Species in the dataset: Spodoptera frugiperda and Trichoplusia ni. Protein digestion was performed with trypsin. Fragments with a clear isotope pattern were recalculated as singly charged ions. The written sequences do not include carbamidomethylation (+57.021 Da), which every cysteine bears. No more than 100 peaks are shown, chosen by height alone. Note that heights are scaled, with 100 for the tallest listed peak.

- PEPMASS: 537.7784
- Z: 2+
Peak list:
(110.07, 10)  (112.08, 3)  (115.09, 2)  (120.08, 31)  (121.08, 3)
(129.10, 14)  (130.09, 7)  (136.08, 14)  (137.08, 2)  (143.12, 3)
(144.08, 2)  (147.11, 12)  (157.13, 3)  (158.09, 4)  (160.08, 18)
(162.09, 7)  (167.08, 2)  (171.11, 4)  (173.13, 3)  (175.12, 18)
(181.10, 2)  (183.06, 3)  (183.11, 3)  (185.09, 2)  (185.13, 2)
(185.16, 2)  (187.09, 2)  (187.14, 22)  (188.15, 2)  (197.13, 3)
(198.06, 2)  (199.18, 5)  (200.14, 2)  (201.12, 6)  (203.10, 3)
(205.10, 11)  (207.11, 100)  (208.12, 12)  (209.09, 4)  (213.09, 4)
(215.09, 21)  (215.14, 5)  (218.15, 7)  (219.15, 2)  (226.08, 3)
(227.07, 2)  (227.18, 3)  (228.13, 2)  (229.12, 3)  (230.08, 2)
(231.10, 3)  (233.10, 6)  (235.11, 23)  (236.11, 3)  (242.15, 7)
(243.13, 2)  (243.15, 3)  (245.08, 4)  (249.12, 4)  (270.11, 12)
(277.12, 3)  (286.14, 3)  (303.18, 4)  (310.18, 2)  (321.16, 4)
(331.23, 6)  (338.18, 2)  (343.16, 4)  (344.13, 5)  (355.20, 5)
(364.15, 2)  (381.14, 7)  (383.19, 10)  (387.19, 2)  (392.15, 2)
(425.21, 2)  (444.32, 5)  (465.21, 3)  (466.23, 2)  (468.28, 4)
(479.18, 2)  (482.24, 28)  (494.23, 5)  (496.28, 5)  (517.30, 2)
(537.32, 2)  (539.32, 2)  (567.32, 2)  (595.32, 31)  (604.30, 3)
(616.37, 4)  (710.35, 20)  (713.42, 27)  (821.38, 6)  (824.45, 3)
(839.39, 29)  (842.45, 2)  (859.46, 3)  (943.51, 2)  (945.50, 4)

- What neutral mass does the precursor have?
  Applying (m/z − 1.00728) × 2 yields 1073.542 Da.

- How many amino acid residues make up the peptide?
  A total of 10 residues.

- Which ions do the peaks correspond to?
  147.11 = y1 +K | 218.15 = y2 +A | 331.23 = y3 +L | 444.32 = y4 +L | 616.37 = y6 +GD | 713.42 = y7 +P | 943.51 = y9 +TE | 233.10 = b2 +MT | 129.10 = y1-H2O | 130.09 = y1-NH3 | 200.14 = y2-H2O | 201.12 = y2-NH3 | 824.45 = y8-H2O | 215.09 = b2-H2O | 344.13 = b3-H2O | 839.39 = b8-H2O | 205.10 = a2 | 270.11 = internal PGD | 286.14 = internal GDL | 383.19 = internal PGDL | 496.28 = internal PGDLL | 567.32 = internal PGDLLA

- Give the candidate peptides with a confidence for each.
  {"MTEPGDLLAK": "confident, 99%"}

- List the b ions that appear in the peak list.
  b2.

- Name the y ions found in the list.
  y1, y2, y3, y4, y6, y7 and y9.